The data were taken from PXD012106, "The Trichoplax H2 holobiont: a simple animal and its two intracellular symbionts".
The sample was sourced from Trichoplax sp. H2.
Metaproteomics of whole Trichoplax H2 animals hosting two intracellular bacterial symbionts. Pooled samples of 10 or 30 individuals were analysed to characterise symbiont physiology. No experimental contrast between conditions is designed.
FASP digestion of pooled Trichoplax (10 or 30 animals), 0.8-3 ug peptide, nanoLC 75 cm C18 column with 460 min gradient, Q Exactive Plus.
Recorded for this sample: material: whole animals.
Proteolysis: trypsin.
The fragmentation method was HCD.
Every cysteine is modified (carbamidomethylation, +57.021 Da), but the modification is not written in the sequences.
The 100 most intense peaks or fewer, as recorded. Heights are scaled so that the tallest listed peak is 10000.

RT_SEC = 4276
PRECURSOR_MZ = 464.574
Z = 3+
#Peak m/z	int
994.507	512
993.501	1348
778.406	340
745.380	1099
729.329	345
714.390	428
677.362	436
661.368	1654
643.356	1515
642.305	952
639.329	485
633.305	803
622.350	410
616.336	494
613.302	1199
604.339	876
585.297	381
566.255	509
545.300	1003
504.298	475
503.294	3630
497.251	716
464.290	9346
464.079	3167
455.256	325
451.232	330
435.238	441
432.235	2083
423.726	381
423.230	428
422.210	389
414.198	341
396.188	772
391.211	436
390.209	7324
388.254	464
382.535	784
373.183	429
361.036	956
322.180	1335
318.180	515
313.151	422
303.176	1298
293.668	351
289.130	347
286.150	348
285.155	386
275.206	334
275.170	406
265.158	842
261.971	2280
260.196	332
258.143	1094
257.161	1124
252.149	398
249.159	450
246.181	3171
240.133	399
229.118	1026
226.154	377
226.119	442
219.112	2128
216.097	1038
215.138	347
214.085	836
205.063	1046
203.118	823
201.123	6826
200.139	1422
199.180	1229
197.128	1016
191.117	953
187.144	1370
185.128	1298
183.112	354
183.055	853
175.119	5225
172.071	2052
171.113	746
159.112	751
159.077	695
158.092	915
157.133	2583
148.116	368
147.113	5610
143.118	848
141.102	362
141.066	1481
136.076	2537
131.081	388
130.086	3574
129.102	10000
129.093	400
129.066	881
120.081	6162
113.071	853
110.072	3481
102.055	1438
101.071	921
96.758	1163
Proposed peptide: DIKDSTAGTLSQR
Certainty: 0.99
Mods: none
Monoisotopic mass: 1390.7052 Da
Bond coverage: 7 of 12
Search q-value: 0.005
Protein match: MPN domain-containing protein (TRIADDRAFT_23419, B3RVP1)
Stretches of unproven order: D1-I2, K3-A7
Ions assigned: 175.119 y1; 303.176 y2; 390.209 y3; 503.294 y4; 252.149 y4^2; 604.339 y5; 661.368 y6; 229.118 b2; 158.092 y1-17; 286.150 y2-17; 373.183 y3-17; 293.668 y5-18^2; 643.356 y6-18; 322.180 y6-18^2; 714.390 y7-18; 642.305 b6-18; 201.123 a2; 101.071 immonium Q; 391.211 y3 iso1; 504.298 y4 iso1